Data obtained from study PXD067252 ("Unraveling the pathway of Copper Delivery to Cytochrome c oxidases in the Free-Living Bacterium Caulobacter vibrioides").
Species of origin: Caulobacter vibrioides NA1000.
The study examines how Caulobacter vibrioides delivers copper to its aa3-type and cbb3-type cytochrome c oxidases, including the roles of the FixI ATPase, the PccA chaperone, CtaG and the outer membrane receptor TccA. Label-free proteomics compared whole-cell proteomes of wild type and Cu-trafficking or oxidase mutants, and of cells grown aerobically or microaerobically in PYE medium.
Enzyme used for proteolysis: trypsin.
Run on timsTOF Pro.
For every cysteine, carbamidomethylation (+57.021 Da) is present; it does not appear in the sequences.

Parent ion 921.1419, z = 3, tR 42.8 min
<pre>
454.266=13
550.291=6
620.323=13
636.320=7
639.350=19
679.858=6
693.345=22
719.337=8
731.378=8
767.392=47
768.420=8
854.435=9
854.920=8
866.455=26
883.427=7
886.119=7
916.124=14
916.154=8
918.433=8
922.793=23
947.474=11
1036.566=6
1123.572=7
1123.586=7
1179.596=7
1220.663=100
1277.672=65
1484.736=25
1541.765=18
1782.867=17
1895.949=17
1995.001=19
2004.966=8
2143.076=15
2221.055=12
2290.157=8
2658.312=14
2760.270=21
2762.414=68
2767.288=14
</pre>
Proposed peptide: VSALTGEGHVTAFDVGPSGIVFASDSLK (0.90)
PTMs: none | Formula: C123H193N31O41 | Calculated monoisotopic mass: 2760.3970 Da | Error: +2.5 ppm | Matched intensity: 61% | Bonds covered: 11 of 27 | Species: Caulobacter vibrioides | Neutral mass: 2760.404 Da | Residues whose order the peaks leave open: V1-T5, G6-A12, F13-D14, A23-K28
Ion assignments:
454.266 → b5-H2O
620.323 → y6
639.350 → y13^2+
679.858 → y14-H2O^2+
693.345 → b14^2+
767.392 → y7
854.435 → b18-H2O^2+
866.455 → y8
1036.566 → y10
1123.572 → b12
1123.586 → y11
1220.663 → y12
1277.672 → y13
1484.736 → b15
1541.765 → b16
1782.867 → b19
1895.949 → b20
1995.001 → b21
2290.157 → y23